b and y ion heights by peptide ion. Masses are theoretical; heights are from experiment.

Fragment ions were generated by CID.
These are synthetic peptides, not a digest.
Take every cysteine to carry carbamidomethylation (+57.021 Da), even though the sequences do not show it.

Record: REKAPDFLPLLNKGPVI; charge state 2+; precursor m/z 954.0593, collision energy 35
1751.010:1.0 <y16>,1621.968:3.2 <y15>,1579.896:8.2 <b14>,1522.874:28.9 <b13>,
1493.873:16.6 <y14>,1422.836:16.4 <y13>,1394.779:28.0 <b12>,1325.783:1.6 <y12>,
1280.736:53.0 <b11>,1210.756:45.2 <y11>,1167.652:25.7 <b10>,1063.687:8.9 <y10>,
1054.568:4.1 <b9>,957.515:34.3 <b8>,888.512:100.0 <b16^2>,876.009:3.1 <y16^2>,
853.551:2.5 <y8>,844.431:26.8 <b7>,838.978:6.4 <b15^2>,790.451:56.1 <b14^2>,
761.941:39.5 <b13^2>,747.440:0.8 <y14^2>,740.466:7.4 <y7>,697.363:89.4 <b6>,
663.395:1.0 <y12^2>,640.872:2.8 <b11^2>,627.382:24.2 <y6>,584.330:7.5 <b10^2>,
582.336:2.6 <b5>,532.347:0.5 <y10^2>,527.788:5.1 <b9^2>,513.340:17.4 <y5>,
485.283:12.4 <b4>,479.261:3.5 <b8^2>,475.805:0.2 <y9^2>,427.279:1.2 <y8^2>,
414.246:20.8 <b3>,385.245:5.3 <y4>,328.223:2.4 <y3>,286.151:1.2 <b2>

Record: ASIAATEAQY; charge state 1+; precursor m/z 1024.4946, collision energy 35
953.457:1.2 <y9>,866.425:6.3 <y8>,843.421:100.0 <b9>,753.341:14.0 <y7>,
715.362:33.1 <b8>,682.304:11.5 <y6>,644.325:23.6 <b7>,611.267:12.8 <y5>,
515.282:6.9 <b6>,510.219:3.1 <y4>,414.235:3.7 <b5>,381.177:2.3 <y3>,
343.198:1.0 <b4>,310.140:1.1 <y2>

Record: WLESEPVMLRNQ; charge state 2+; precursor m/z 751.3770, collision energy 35
1355.678:4.1 <b11>,1241.635:5.0 <b10>,1202.583:18.0 <y10>,1085.534:5.5 <b9>,
1073.541:20.5 <y9>,986.509:8.2 <y8>,972.450:4.8 <b8>,857.466:100.0 <y7>,
841.409:5.1 <b7>,760.413:1.6 <y6>,742.341:47.3 <b6>,678.342:5.4 <b11^2>,
661.345:12.8 <y5>,658.337:4.2 <y11^2>,645.288:26.4 <b5>,621.321:2.3 <b10^2>,
601.795:3.4 <y10^2>,537.274:0.1 <y9^2>,530.305:14.8 <y4>,516.245:5.3 <b4>,
493.758:0.4 <y8^2>,429.237:11.0 <y7^2>,429.213:11.0 <b3>,417.220:15.4 <y3>,
380.710:0.3 <y6^2>,300.171:8.4 <b2>,261.119:2.2 <y2>

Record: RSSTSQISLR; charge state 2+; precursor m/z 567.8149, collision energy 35
978.521:100.0 <y9>,960.511:95.1 <b9>,891.489:40.1 <y8>,847.427:59.1 <b8>,
804.457:19.7 <y7>,760.395:69.2 <b7>,703.410:23.8 <y6>,647.311:55.6 <b6>,
616.378:12.0 <y5>,519.252:13.0 <b5>,488.319:15.8 <y4>,480.759:1.5 <b9^2>,
446.248:1.7 <y8^2>,432.220:8.2 <b4>,424.217:9.5 <b8^2>,380.701:2.5 <b7^2>,
375.235:15.3 <y3>,352.208:0.4 <y6^2>,331.172:6.4 <b3>,324.159:1.8 <b6^2>,
288.203:7.9 <y2>,260.130:1.1 <b5^2>,244.140:4.4 <b2>,175.119:40.1 <y1>

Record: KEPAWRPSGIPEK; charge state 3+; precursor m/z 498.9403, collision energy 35
1237.669:0.1 <y11>,1140.616:0.1 <y10>,1122.605:0.1 <b10>,1069.579:0.1 <y9>,
952.500:0.1 <b8>,883.500:0.3 <y8>,865.468:6.5 <b7>,768.415:0.3 <b6>,
727.398:2.2 <y7>,683.859:43.0 <y12^2>,674.854:28.9 <b12^2>,630.346:0.3 <y6>,
619.338:100.0 <y11^2>,612.314:0.4 <b5>,610.333:3.0 <b11^2>,570.812:3.1 <y10^2>,
561.806:5.2 <b10^2>,543.314:0.3 <y5>,535.293:2.6 <y9^2>,505.264:0.2 <b9^2>,
486.292:0.4 <y4>,476.754:0.8 <b8^2>,442.253:1.5 <y8^2>,426.235:0.4 <b4>,
384.711:1.7 <b6^2>,373.208:8.4 <y3>,364.203:0.6 <y7^2>,355.198:1.6 <b3>,
276.155:0.6 <y2>,272.160:0.1 <y5^2>,258.145:3.2 <b2>,187.108:0.1 <y3^2>,
178.102:0.1 <b3^2>,147.113:1.1 <y1>

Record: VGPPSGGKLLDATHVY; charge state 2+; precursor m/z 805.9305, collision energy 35
1454.764:0.3 <y14>,1357.711:5.4 <y13>,1330.711:2.7 <b14>,1260.658:2.0 <y12>,
1193.652:12.2 <b13>,1173.626:2.0 <y11>,1116.605:1.6 <y10>,1092.605:4.8 <b12>,
1059.583:1.8 <y9>,1021.568:17.9 <b11>,931.488:3.6 <y8>,906.541:5.9 <b10>,
818.404:1.8 <y7>,793.457:1.2 <b9>,756.396:13.3 <y15^2>,727.886:35.8 <y14^2>,
715.394:100.0 <b15^2>,705.320:5.1 <y6>,680.373:2.5 <b8>,679.359:2.9 <y13^2>,
665.859:32.3 <b14^2>,630.833:1.1 <y12^2>,597.330:1.0 <b13^2>,590.293:12.0 <y5>,
587.317:0.4 <y11^2>,558.806:0.4 <y10^2>,552.278:1.7 <b7>,546.806:0.1 <b12^2>,
530.295:0.5 <y9^2>,519.256:2.8 <y4>,511.287:0.6 <b11^2>,495.256:1.0 <b6>,
466.248:0.2 <y8^2>,438.235:0.5 <b5>,418.208:4.7 <y3>,397.232:0.3 <b9^2>,
351.203:0.6 <b4>,281.150:0.8 <y2>,254.150:0.4 <b3>

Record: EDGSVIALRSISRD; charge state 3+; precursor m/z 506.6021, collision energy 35
1273.722:0.1 <y12>,1216.701:0.1 <y11>,1028.537:0.1 <b10>,941.505:0.1 <b9>,
846.479:0.1 <y7>,785.404:0.2 <b8>,733.395:0.1 <y6>,694.878:1.9 <y13^2>,
672.320:0.2 <b7>,637.365:10.9 <y12^2>,614.830:0.7 <b12^2>,608.854:1.3 <y11^2>,
601.283:0.6 <b6>,577.294:8.0 <y5>,571.314:0.4 <b11^2>,565.338:26.4 <y10^2>,
515.804:100.0 <y9^2>,490.262:2.4 <y4>,488.199:7.8 <b5>,471.256:5.6 <b9^2>,
459.262:74.4 <y8^2>,423.743:26.4 <y7^2>,389.130:0.3 <b4>,377.178:21.6 <y3>,
367.201:9.9 <y6^2>,302.098:0.3 <b3>,290.146:0.7 <y2>,289.151:0.7 <y5^2>,
245.077:0.9 <b2>,189.093:0.1 <y3^2>

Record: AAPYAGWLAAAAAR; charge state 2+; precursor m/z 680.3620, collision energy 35
1217.643:0.9 <y12>,1185.605:0.9 <b13>,1120.590:0.9 <y11>,1114.568:2.1 <b12>,
1043.531:3.3 <b11>,972.494:4.0 <b10>,957.526:3.9 <y10>,901.457:5.5 <b9>,
886.489:12.6 <y9>,830.420:7.7 <b8>,829.468:3.8 <y8>,717.336:3.8 <b7>,
644.844:2.0 <y13^2>,643.389:6.0 <y7>,609.325:100.0 <y12^2>,560.799:0.1 <y11^2>,
531.256:3.8 <b6>,530.305:8.3 <y6>,479.267:0.1 <y10^2>,474.235:5.3 <b5>,
459.267:5.8 <y5>,443.748:0.1 <y9^2>,415.238:0.1 <y8^2>,403.198:1.1 <b4>,
388.230:4.2 <y4>,317.193:2.3 <y3>,246.156:0.8 <y2>,240.134:0.1 <b3>

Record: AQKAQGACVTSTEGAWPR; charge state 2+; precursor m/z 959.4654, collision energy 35
1743.812:2.6 <b17>,1718.828:6.8 <y16>,1646.759:34.9 <b16>,1590.733:67.9 <y15>,
1519.696:56.5 <y14>,1460.680:21.3 <b15>,1391.637:100.0 <y13>,1389.643:6.6 <b14>,
1334.616:25.8 <y12>,1332.621:22.5 <b13>,1263.579:65.9 <y11>,1203.579:5.6 <b12>,
1103.548:30.0 <y10>,1102.531:8.3 <b11>,1015.499:13.1 <b10>,1004.480:74.0 <y9>,
923.947:9.5 <y17^2>,914.451:34.9 <b9>,903.432:38.6 <y8>,859.918:98.1 <y16^2>,
823.883:1.5 <b16^2>,816.400:22.9 <y7>,815.383:9.1 <b8>,795.870:2.1 <y15^2>,
760.352:1.9 <y14^2>,715.352:27.9 <y6>,696.322:0.8 <y13^2>,655.352:12.7 <b7>,
632.293:0.1 <y11^2>,602.293:1.6 <b12^2>,586.310:35.1 <y5>,584.315:5.5 <b6>,
552.278:0.6 <y10^2>,529.288:4.9 <y4>,527.294:9.7 <b5>,458.251:20.6 <y3>,
399.235:15.5 <b4>,328.198:5.9 <b3>,272.172:2.6 <y2>

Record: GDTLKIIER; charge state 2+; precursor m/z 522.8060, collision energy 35
987.583:0.1 <y8>,872.556:2.9 <y7>,870.493:8.7 <b8>,771.509:14.3 <y6>,
741.451:6.2 <b7>,658.425:75.3 <y5>,628.366:14.3 <b6>,530.330:73.5 <y4>,
515.282:3.7 <b5>,494.295:5.3 <y8^2>,436.782:100.0 <y7^2>,417.246:38.4 <y3>,
387.187:10.4 <b4>,386.258:6.6 <y6^2>,371.229:0.2 <b7^2>,329.716:13.8 <y5^2>,
314.687:0.1 <b6^2>,304.162:7.9 <y2>,274.103:21.2 <b3>,265.668:0.1 <y4^2>,
258.145:0.1 <b5^2>,175.119:11.4 <y1>,173.056:0.7 <b2>

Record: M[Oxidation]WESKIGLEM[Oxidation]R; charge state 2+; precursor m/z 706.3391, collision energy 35
1264.635:2.3 <y10>,1237.559:5.9 <b10>,1090.524:29.5 <b9>,1078.556:30.2 <y9>,
961.481:10.0 <b8>,949.514:62.9 <y8>,862.482:20.5 <y7>,848.397:4.9 <b7>,
791.376:39.9 <b6>,734.387:63.5 <y6>,678.292:48.9 <b5>,632.821:10.1 <y10^2>,
621.302:100.0 <y5>,619.283:6.9 <b10^2>,564.281:9.8 <y4>,550.197:18.1 <b4>,
539.782:8.1 <y9^2>,481.244:1.3 <b8^2>,475.260:7.2 <y8^2>,463.165:41.0 <b3>,
451.197:13.4 <y3>,431.744:2.1 <y7^2>,396.191:2.1 <b6^2>,367.697:0.7 <y6^2>,
334.122:28.9 <b2>,322.154:19.2 <y2>,311.155:0.8 <y5^2>

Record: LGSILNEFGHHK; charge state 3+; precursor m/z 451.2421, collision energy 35
981.490:0.2 <y8>,874.467:0.1 <b8>,868.406:0.2 <y7>,754.363:0.6 <y6>,
727.398:0.5 <b7>,625.320:3.5 <y5>,619.817:60.6 <y11^2>,603.307:2.6 <b11^2>,
598.356:6.2 <b6>,591.307:100.0 <y10^2>,547.791:8.2 <y9^2>,534.777:1.9 <b10^2>,
491.249:42.5 <y8^2>,484.313:0.8 <b5>,478.252:1.6 <y4>,434.707:5.9 <y7^2>,
421.231:0.6 <y3>,377.685:0.8 <y6^2>,371.229:2.5 <b4>,313.164:5.1 <y5^2>,
284.172:2.0 <y2>,258.145:3.3 <b3>,239.630:0.1 <y4^2>,211.119:0.4 <y3^2>,
171.113:9.9 <b2>,147.113:0.6 <y1>

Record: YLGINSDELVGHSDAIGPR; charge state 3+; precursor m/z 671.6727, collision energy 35
1385.670:0.1 <b13>,1250.649:0.2 <y12>,1161.579:0.1 <b11>,1121.606:0.1 <y11>,
1104.557:0.1 <b10>,1008.522:0.3 <y10>,1005.489:0.2 <b9>,925.474:3.9 <y18^2>,
909.454:1.5 <y9>,892.405:0.4 <b8>,871.423:0.6 <b17^2>,868.932:100.0 <y17^2>,
852.432:0.5 <y8>,842.912:0.3 <b16^2>,840.421:4.8 <y16^2>,786.370:0.4 <b15^2>,
783.879:26.1 <y15^2>,763.362:0.4 <b7>,750.852:0.2 <b14^2>,726.857:4.5 <y14^2>,
715.373:1.1 <y7>,693.338:0.2 <b13^2>,683.341:0.5 <y13^2>,649.822:0.8 <b12^2>,
648.335:0.4 <b6>,628.341:0.9 <y6>,625.828:1.9 <y12^2>,561.307:1.1 <y11^2>,
561.303:1.1 <b5>,513.314:1.0 <y5>,504.765:0.5 <y10^2>,455.230:0.9 <y9^2>,
447.260:1.6 <b4>,442.277:0.4 <y4>,358.190:0.2 <y7^2>,334.176:2.4 <b3>,
329.193:0.6 <y3>,277.155:4.9 <b2>,272.172:0.1 <y2>,257.161:0.1 <y5^2>,
221.642:0.1 <y4^2>